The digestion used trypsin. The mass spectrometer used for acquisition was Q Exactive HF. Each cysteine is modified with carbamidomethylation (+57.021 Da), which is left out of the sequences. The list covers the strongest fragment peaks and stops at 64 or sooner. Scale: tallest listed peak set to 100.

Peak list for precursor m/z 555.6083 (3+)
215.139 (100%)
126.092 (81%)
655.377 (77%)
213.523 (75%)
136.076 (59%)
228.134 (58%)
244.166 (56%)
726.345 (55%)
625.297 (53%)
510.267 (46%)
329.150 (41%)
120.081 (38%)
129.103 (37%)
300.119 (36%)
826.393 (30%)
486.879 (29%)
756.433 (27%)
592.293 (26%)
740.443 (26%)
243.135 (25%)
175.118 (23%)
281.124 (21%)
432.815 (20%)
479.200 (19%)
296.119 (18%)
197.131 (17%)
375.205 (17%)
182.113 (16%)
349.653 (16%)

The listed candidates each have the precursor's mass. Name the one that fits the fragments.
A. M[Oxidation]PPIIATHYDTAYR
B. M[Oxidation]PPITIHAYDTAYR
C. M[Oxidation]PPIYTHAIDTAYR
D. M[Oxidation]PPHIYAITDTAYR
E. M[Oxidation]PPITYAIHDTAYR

M[Oxidation]PPHIYAITDTAYR, candidate D. How many b and y ions match? 3 for A, 3 for B, 3 for C, 7 for D and 3 for E.

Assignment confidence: 0.98
Ion assignments:
- 136.076: imm(Y)
- 726.345: y6+
- 625.297: y5+
- 510.267: y4+
- 826.393: b7+
- 592.293: b5+
- 175.118: y1+
- 479.200: b4+